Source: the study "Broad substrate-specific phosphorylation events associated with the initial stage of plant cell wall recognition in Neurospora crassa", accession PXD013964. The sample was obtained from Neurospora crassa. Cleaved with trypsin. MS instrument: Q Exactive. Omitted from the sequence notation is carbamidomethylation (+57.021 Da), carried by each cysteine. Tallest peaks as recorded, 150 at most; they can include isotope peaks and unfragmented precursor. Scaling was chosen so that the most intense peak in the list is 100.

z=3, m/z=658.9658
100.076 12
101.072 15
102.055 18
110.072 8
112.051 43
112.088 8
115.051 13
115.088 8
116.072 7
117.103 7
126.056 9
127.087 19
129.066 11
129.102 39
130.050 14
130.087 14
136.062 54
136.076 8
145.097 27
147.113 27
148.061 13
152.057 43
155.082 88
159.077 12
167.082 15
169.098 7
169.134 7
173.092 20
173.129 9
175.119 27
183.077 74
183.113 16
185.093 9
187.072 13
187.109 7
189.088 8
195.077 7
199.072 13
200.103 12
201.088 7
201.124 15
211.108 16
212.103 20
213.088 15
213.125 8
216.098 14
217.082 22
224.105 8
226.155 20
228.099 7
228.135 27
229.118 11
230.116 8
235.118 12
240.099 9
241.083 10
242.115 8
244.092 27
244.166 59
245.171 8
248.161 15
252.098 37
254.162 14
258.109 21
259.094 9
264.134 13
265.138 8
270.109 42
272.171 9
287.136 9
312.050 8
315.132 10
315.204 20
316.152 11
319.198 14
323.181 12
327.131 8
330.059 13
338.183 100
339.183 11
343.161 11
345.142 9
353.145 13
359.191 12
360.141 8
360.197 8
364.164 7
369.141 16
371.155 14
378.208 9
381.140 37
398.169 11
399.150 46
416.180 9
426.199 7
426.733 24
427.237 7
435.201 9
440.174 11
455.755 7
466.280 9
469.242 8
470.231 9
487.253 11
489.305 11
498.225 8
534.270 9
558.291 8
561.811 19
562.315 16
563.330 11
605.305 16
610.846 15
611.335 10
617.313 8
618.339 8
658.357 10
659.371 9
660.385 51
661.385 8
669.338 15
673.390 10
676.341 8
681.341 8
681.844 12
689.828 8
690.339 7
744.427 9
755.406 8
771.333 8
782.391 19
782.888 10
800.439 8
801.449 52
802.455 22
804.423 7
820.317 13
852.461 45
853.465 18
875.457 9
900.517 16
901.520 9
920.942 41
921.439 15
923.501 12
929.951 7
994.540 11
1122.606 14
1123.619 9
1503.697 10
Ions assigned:
- 101.072: immonium Q
- 102.055: a1+
- 110.072: immonium H
- 116.072: y2-NH3++
- 129.102: y1-H2O+
- 130.050: b1+
- 130.087: y1-NH3+
- 147.113: y1+
- 173.092: a2+
- 183.077: b2-H2O+
- 200.103: internal-GAA
- 201.088: b2+
- 201.124: y4-NH3++
- 240.099: internal-EGA-H2O
- 248.161: y2+
- 258.109: internal-EGA
- 270.109: b3-H3PO4+
- 315.132: internal-QEG
- 319.198: y3+
- 364.164: internal-PHE
- 378.208: y7++
- 399.150: b4-H3PO4+
- 426.733: y8++
- 427.237: y8++ isotope
- 435.201: internal-APHE
- 489.305: y5+
- 498.225: b5-H3PO4+
- 534.270: internal-PHEAV
- 605.305: internal-PHEAVA
- 617.313: y13-H2O++
- 618.339: y6+
- 681.341: y14-H2O++
- 681.844: y14-NH3++
- 755.406: y7+
- 852.461: y8+
- 853.465: y8+ isotope
- 923.501: y9+
- 994.540: y10+
- 1122.606: y12+
- 1123.619: y12+ isotope
Peptide matches:
* [+42.0106]-SAS[+79.9663]EVQEGAAAPHEAVATK [0.55]
* [+42.0106]-S[+79.9663]ASEVQEGAAAPHEAVATK [0.40]
Protein match: GTPase-activating protein GYP5 (NCU08499, Q7RUP0); Location: 2-20; Neutral mass: 1973.876 Da